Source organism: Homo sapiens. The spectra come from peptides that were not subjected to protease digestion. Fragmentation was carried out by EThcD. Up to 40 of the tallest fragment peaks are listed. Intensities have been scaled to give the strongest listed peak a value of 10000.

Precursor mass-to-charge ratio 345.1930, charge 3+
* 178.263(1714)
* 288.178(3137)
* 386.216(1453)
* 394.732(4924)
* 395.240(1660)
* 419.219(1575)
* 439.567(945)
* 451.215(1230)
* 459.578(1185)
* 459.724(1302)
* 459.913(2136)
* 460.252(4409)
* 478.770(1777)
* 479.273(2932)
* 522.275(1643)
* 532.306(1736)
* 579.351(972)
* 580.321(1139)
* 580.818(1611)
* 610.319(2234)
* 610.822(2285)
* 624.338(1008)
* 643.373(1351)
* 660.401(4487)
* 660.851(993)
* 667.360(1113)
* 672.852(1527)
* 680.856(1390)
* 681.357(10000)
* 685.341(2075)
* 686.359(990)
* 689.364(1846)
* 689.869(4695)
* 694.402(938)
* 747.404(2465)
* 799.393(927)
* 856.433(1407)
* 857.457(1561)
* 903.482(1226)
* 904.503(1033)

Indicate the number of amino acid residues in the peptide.
It has 8 residues.

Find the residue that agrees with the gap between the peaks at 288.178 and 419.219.
The interval measures 131.041 and matches methionine (M), residue mass 131.040.

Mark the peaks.
747.40 (z6), 643.37 (b5), 386.22 (b6²⁺ +Q), 288.18 (c2 +NR), 419.22 (c3 +M), 532.31 (c4 +L), 660.40 (c5 +K), 394.73 (c6²⁺ +Q), 460.25 (c7²⁺ +M)

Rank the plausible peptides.
NRMLKQML, very high

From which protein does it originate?
Proteasome subunit beta type-7 (PSMB7, Q99436), residues 123 to 130.